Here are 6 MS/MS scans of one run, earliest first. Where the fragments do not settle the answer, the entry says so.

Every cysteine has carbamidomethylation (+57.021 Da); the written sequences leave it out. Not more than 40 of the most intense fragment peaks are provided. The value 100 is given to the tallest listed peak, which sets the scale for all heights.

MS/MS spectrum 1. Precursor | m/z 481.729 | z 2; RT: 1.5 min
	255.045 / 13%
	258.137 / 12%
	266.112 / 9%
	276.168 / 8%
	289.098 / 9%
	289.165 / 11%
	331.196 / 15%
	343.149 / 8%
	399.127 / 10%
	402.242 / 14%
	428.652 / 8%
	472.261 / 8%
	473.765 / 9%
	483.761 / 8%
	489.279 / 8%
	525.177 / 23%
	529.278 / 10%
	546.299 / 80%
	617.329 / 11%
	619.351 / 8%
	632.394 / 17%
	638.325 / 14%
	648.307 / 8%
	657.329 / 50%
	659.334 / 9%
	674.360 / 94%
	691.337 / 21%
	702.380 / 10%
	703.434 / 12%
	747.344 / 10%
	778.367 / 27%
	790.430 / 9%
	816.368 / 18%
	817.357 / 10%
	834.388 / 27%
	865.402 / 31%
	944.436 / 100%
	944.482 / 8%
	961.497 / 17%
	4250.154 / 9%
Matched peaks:
289.098 → b2
289.165 → y2
402.242 → y3
489.279 → y4
529.278 → y5-NH3
546.299 → y5
657.329 → y6-NH3
674.360 → y6
816.368 → y7-H2O
817.357 → y7-NH3
834.388 → y7
Top hit: QCQGSINR (99%)

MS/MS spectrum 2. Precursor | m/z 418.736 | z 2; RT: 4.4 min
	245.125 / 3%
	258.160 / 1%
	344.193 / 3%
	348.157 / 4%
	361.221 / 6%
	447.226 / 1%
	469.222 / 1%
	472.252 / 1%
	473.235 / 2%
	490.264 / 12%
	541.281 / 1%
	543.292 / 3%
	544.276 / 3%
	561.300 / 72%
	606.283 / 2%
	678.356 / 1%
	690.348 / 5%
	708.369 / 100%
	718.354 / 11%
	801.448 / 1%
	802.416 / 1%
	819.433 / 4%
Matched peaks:
245.125 → y2-NH3
258.160 → b2-H2O
344.193 → y3-NH3
348.157 → internal FAE
361.221 → y3
447.226 → internal FAEV
472.252 → y4-H2O
473.235 → y4-NH3
490.264 → y4
543.292 → y5-H2O
544.276 → y5-NH3
561.300 → y5
690.348 → y6-H2O
708.369 → y6
Top hit: KFAEVSR (90%)

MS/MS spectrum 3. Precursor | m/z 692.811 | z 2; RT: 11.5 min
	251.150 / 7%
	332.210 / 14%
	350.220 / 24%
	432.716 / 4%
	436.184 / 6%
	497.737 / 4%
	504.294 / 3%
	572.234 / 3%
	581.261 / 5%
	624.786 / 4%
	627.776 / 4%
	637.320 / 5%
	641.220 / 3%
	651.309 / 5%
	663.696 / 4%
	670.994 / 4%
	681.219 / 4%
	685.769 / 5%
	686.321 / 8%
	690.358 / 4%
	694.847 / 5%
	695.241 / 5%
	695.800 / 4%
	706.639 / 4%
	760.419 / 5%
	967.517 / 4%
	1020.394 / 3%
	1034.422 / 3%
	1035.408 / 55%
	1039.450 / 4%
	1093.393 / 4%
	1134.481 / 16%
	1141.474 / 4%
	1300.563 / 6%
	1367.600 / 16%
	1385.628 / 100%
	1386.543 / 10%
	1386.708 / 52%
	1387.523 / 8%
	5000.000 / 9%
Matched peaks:
251.150 → b2
332.210 → b3-H2O
350.220 → b3
504.294 → b5
1035.408 → y9
1134.481 → y10
Top hit: HLVPGSEDQCDK (80%); or anything else (20%)

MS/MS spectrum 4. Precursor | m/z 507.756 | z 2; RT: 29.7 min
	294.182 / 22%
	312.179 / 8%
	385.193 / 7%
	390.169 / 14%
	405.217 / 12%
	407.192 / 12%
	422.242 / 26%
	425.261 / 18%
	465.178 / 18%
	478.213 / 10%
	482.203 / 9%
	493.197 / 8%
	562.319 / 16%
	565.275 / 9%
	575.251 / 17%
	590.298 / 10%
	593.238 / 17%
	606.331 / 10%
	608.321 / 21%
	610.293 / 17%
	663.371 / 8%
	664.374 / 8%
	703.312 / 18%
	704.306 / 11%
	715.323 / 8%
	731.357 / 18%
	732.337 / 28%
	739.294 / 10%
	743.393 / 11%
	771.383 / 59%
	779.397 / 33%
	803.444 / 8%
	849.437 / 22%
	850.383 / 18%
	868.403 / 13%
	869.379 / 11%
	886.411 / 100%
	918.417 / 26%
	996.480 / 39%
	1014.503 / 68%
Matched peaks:
294.182 → y2
390.169 → b3-NH3
405.217 → y3-NH3
407.192 → b3
422.242 → y3
465.178 → internal DYW
478.213 → internal YWQ
593.238 → internal DYWQ
608.321 → y4
704.306 → b5-NH3
771.383 → y5
868.403 → b6
869.379 → y6-NH3
886.411 → y6
1014.503 → p
Top hit: KDYWQFK (98%)

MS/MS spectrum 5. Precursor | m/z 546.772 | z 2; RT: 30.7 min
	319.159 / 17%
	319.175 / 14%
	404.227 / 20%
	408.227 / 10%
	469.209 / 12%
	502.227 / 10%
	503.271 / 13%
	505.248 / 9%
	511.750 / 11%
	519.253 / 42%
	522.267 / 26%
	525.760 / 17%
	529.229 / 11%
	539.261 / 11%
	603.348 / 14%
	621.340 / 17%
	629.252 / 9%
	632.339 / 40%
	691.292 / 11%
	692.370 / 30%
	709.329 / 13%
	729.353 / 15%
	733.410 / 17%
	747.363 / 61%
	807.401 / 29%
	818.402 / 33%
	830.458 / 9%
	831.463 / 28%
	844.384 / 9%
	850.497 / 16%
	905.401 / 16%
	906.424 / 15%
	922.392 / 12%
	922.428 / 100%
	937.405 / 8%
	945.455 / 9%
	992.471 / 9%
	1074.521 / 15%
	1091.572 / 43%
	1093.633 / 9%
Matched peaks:
408.227 → y3
505.248 → y4-NH3
522.267 → y4
621.340 → y5
692.370 → y6
807.401 → y7
905.401 → y8-NH3
922.428 → y8
Top hit: AVDDAVNNFK (98%)

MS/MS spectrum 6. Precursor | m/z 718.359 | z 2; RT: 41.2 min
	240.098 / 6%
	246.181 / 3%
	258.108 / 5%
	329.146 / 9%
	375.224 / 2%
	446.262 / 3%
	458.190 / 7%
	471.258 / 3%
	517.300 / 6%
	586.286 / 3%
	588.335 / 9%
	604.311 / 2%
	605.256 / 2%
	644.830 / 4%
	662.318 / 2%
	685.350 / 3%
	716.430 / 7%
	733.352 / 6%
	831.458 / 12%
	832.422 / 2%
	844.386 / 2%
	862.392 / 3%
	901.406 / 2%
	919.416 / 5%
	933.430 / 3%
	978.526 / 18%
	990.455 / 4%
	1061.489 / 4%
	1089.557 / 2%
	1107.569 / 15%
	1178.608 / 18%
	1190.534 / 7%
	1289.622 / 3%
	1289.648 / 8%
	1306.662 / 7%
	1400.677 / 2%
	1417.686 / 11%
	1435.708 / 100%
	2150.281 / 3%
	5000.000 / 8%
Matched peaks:
240.098 → b3-H2O
258.108 → b3
329.146 → b4
1107.569 → y8
1178.608 → y9
1289.648 → y11-NH3
1306.662 → y11
1435.708 → p
Top hit: EAGAFLFFQMFK (85%); or anything else (15%)

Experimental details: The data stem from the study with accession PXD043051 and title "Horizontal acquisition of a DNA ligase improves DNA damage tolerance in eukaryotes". The sample derives from Adineta vaga. Conditions of this sample: material: whole animal soluble protein extract. The proteins underwent trypsin digestion. These spectra were measured on timsTOF Pro.